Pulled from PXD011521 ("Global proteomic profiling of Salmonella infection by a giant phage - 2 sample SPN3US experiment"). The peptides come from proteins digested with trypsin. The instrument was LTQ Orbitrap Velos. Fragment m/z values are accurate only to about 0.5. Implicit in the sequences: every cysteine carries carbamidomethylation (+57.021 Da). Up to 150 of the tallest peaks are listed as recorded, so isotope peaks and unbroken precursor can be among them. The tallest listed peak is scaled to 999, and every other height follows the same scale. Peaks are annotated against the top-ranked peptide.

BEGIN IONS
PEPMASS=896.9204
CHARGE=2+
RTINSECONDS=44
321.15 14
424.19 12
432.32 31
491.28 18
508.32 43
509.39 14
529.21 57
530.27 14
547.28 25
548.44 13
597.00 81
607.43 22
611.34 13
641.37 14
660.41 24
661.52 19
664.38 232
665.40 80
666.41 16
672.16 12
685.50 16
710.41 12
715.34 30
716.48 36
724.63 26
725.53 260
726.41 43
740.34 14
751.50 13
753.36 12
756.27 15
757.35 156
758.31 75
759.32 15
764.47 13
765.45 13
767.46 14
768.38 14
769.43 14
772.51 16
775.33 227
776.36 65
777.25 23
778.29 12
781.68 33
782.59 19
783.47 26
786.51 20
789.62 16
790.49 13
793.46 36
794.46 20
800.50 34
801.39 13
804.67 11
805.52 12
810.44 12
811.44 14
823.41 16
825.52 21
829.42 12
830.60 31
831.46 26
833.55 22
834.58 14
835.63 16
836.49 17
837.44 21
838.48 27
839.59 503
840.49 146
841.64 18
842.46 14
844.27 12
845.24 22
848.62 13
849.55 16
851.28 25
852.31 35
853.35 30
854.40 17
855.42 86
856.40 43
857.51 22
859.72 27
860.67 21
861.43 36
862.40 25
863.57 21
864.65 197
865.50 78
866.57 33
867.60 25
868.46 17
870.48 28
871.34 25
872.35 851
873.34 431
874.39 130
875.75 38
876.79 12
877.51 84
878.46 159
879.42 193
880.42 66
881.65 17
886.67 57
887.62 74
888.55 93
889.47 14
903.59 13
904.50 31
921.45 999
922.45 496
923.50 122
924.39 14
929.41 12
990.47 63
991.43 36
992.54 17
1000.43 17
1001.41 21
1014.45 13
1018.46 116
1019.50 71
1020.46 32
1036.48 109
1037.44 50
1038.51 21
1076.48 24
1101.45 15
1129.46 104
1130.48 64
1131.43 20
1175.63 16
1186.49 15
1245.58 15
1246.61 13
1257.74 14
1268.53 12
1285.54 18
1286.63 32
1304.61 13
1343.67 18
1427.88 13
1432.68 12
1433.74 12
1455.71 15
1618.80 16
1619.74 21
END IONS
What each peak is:
508.32,y4
607.43,y5
664.38,y6
793.46,y7
921.45,y9
1036.48,y10
597.00,y11^2
725.53,y14^2
839.59,y16^2
757.35,b7
872.35,b8
1129.46,b11
775.33,y7-18
904.50,y9-17
1018.46,y10-18
855.42,b8-17
509.39,y4 iso1
665.40,y6 iso1
758.31,b7 iso1
794.46,y7 iso1
856.40,b8-17 iso1
873.34,b8 iso1
922.45,y9 iso1
1037.44,y10 iso1
1130.48,b11 iso1
Sequence: DVEGAERN(deam)GAEGVGLYR (0.99)
Elemental formula: C74H117N23O29; Calculated monoisotopic mass: 1791.8388 Da; Precursor mass error: -7.0 ppm; Bond coverage: 9 of 16; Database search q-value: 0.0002; Measured neutral mass: 1791.826 Da; Stretches of unproven order: V2-E3, G4-E6, G9-A10, G14-R17